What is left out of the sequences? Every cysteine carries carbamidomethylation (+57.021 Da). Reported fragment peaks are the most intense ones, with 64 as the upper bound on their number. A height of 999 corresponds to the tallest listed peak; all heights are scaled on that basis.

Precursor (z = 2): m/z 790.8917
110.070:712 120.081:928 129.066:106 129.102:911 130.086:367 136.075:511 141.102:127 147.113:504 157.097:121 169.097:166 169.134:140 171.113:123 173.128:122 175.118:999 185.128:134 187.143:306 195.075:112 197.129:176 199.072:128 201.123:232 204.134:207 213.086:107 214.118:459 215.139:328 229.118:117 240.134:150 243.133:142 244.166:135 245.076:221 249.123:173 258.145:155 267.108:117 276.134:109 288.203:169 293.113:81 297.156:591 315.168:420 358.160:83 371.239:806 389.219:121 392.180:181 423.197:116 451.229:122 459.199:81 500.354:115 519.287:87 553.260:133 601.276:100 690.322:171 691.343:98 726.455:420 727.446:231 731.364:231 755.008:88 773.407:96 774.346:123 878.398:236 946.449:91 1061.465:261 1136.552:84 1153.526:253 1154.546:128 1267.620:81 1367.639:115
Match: NVTIFQSTHENYK (0.99)
Theoretical neutral mass: 1579.7631 Da | Precursor mass error: +3.7 ppm | Explained intensity: 42% | Source protein: ATP synthase mitochondrial F1 complex assembly factor 2 (A0A5K4FBB9) | Location: 33-45 | Observed mass: 1579.769 Da
Peak annotations:
* 110.070 = imm. H
* 120.081 = imm. F
* 129.102 = y1-H2O
* 130.086 = y1-NH3
* 136.075 = imm. Y
* 147.113 = y1
* 214.118 = b2
* 297.156 = b3-H2O
* 315.168 = b3
* 389.219 = internal IFQ
* 553.260 = y4
* 690.322 = y5
* 774.346 = y6-NH3
* 878.398 = y7
* 1153.526 = y9

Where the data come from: The material is from Schistosoma mansoni. Enzyme: trypsin.